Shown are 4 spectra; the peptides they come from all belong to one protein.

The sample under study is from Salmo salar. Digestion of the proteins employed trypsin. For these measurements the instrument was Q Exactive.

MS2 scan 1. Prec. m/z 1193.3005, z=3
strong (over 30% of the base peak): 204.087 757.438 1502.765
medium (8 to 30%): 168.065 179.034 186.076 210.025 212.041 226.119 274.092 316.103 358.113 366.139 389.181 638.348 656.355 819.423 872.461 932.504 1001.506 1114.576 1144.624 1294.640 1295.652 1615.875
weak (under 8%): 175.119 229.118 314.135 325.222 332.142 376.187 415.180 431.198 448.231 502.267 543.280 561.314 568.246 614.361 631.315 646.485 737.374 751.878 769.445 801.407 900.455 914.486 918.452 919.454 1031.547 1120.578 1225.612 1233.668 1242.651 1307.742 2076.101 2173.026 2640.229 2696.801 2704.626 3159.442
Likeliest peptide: LDADKIFDLLPVKETTYIPYQLEDPVLC[+57.0215]LR (firm, 99%)
Fragment annotation: 175.119 (y1); 229.118 (b2); 314.135 (internal ETT-H2O); 325.222 (internal PVK); 332.142 (internal ETT); 376.187 (internal IFD); 389.181 (internal PYQ); 415.180 (b4); 448.231 (y3); 502.267 (internal IPYQ); 543.280 (b5); 561.314 (y4); 638.348 (b6-H2O); 656.355 (b6); 751.878 (y12^2); 757.438 (y6); 872.461 (y7); 900.455 (b8-H2O); 918.452 (b8); 919.454 (b8 13C); 1001.506 (y8); 1031.547 (b9); 1114.576 (y9); 1144.624 (b10); 1225.612 (y10-NH3); 1242.651 (y10); 1502.765 (y12); 1615.875 (y13); 2076.101 (b18)

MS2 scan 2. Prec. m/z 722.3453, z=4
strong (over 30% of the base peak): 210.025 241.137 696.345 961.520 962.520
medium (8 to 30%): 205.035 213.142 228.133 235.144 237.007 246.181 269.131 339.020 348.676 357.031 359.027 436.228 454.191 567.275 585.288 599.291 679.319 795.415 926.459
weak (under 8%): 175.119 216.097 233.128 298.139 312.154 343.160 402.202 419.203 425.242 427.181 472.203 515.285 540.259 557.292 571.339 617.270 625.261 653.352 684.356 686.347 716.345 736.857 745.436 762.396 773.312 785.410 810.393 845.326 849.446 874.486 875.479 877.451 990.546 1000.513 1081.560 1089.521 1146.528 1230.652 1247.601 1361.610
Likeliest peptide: EDINLIVSNTPEAENTGYMVPYFNR (firm, 98%)
Fragment annotation: 175.119 (y1); 298.139 (internal PEA); 343.160 (internal DIN); 348.676 (y5^2); 419.203 (y3-NH3); 427.181 (internal PEAE); 436.228 (y3); 454.191 (b4-H2O); 472.203 (b4); 557.292 (a5); 567.275 (b5-H2O); 585.288 (b5); 599.291 (y4); 679.319 (y5-NH3); 696.345 (y5); 795.415 (y6); 926.459 (y7); 1081.560 (b10-H2O); 1089.521 (y8); 1146.528 (y9); 1247.601 (y10); 1361.610 (y11)

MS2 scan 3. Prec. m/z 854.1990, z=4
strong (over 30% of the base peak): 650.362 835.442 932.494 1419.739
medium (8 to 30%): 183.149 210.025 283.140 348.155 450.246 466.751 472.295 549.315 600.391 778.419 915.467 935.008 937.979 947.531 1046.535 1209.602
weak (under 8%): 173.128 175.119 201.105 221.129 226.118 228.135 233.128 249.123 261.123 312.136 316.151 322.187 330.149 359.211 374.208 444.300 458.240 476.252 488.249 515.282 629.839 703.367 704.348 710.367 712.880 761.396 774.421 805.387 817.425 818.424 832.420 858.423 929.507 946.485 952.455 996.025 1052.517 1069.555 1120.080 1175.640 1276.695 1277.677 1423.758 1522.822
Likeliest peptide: KVMIKPYSPMTFVQTDKPIYNPGQTVQFR (firm, 99%)
Fragment annotation: 175.119 (y1); 221.129 (internal TF-CO); 228.135 (internal VQ); 233.128 (internal PY-CO); 249.123 (internal TF); 261.123 (internal PY); 283.140 (internal PGQ); 312.136 (internal PMT-H2O); 322.187 (y2); 330.149 (internal PMT); 348.155 (internal PYS); 359.211 (b3); 374.208 (internal PIY); 444.300 (a4); 450.246 (y3); 458.240 (y8-NH3^2); 466.751 (y8^2); 472.295 (b4); 476.252 (internal KPYS); 488.249 (internal PIYN); 549.315 (y4); 600.391 (b5); 629.839 (b11-H2O^2); 650.362 (y5); 703.367 (b12-H2O^2); 704.348 (internal PMTFVQ); 710.367 (y12^2); 761.396 (y6-NH3); 774.421 (y13^2); 778.419 (y6); 817.425 (y7-H2O); 835.442 (y7); 915.467 (y8-NH3); 932.494 (y8); 937.979 (y16-NH3^2); 946.485 (y16^2); 947.531 (b8); 996.025 (y17^2); 1046.535 (y9); 1069.555 (y18^2); 1120.080 (y19^2); 1175.640 (b10); 1209.602 (y10); 1419.739 (y12); 1423.758 (b12); 1522.822 (b13)

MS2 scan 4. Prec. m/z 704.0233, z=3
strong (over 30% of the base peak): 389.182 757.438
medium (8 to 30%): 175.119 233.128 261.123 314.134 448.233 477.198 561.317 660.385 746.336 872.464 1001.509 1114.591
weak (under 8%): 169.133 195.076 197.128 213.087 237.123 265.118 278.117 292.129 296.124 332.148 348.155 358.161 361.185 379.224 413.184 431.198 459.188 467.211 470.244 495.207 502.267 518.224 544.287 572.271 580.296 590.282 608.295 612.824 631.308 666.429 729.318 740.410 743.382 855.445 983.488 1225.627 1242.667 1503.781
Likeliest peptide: ETTYIPYQLEDPVLC[+57.0215]LR (firm, 99%)
Fragment annotation: 169.133 (internal PV-CO); 175.119 (y1); 197.128 (internal PV); 213.087 (b2-H2O); 233.128 (internal PY-CO); 237.123 (internal TY-CO); 261.123 (internal PY); 265.118 (internal TY); 292.129 (internal YQ); 314.134 (b3-H2O); 332.148 (b3); 358.161 (internal LED); 379.224 (y6^2); 389.182 (internal PYQ); 448.233 (y3); 467.211 (a4); 470.244 (internal PVLC[+57.0215]); 477.198 (b4-H2O); 495.207 (b4); 502.267 (internal IPYQ); 544.287 (y4-NH3); 561.317 (y4); 580.296 (a5); 590.282 (b5-H2O); 608.295 (b5); 612.824 (y10-H2O^2); 631.308 (internal PYQLE); 660.385 (y5); 740.410 (y6-NH3); 746.336 (internal PYQLED); 757.438 (y6); 855.445 (y7-NH3); 872.464 (y7); 983.488 (y8-H2O); 1001.509 (y8); 1114.591 (y9); 1225.627 (y10-NH3)

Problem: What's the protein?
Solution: Alpha-2-macroglobulin isoform X1 (LOC106612536, A0ABM3FAW8).

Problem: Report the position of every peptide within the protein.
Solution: KVMIKPYSPMTFVQTDKPIYNPGQTVQFR (117-145), EDINLIVSNTPEAENTGYMVPYFNR (429-453), LDADKIFDLLPVKETTYIPYQLEDPVLCLR (629-658), ETTYIPYQLEDPVLCLR (642-658).

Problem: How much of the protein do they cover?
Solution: The covered part amounts to 84 of 1464 residues (6%).